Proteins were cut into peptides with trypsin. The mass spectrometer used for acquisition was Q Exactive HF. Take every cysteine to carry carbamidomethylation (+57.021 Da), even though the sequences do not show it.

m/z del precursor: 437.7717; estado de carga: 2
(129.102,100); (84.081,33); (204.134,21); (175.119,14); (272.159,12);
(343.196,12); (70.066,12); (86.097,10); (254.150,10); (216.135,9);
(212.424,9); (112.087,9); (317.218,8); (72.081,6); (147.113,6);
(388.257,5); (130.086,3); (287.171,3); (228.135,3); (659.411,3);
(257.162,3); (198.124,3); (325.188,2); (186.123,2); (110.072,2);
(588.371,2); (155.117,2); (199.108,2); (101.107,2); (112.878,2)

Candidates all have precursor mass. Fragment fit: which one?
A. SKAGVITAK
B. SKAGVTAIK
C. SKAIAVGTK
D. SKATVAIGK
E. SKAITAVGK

(D)

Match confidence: 0.99
Ions assigned: 72.081 imm(V), 84.081 imm(K-NH3), 86.097 imm(L/I), 101.107 imm(K), 129.102 y(1)-H2O, 130.086 y(1)-NH3, 147.113 y(1), 186.123 y(2)-H2O, 198.124 b(2)-H2O, 199.108 b(2)-NH3, 204.134 y(2), 216.135 b(2), 254.150 internal ATV-H2O, 272.159 internal ATV, 287.171 b(3), 317.218 y(3), 343.196 internal ATVA, 388.257 y(4), 588.371 y(6), 659.411 y(7)